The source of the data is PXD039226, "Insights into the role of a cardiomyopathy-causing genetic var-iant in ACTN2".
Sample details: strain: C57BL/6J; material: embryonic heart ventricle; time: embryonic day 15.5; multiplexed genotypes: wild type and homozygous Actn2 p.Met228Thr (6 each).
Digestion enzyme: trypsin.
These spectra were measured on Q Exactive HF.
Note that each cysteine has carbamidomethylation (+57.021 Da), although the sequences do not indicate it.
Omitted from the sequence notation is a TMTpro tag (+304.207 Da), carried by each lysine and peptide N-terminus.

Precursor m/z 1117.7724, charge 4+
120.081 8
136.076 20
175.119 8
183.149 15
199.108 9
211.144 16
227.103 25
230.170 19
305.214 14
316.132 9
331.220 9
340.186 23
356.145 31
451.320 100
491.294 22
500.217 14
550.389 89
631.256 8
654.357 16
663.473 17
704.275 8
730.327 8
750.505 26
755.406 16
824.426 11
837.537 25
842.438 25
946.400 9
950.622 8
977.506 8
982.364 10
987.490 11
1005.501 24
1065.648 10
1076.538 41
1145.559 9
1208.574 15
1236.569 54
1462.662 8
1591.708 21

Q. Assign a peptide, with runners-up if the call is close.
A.
#1 WYTSYACPEEPLECMVTDPSMMEQYDLSSLVK (very high)

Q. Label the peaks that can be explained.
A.
136.076,imm Y
183.149,int. PL-CO
199.108,int. PE-CO
211.144,int. PL
227.103,int. PE
305.214,tag ion
316.132,int. PSM
340.186,int. EPL
356.145,int. PEE
451.320,y1
491.294,b1
500.217,int. PLEC
550.389,y2
631.256,int. PLECM
654.357,b2
663.473,y3
704.275,int. PSMMEQ
730.327,int. PLECMV
750.505,y4
755.406,b3
824.426,b4-H2O
837.537,y5
842.438,b4
950.622,y6
977.506,a5
987.490,b5-H2O
1005.501,b5
1065.648,y7
1076.538,b6
1208.574,a7
1236.569,b7
1462.662,b9
1591.708,b10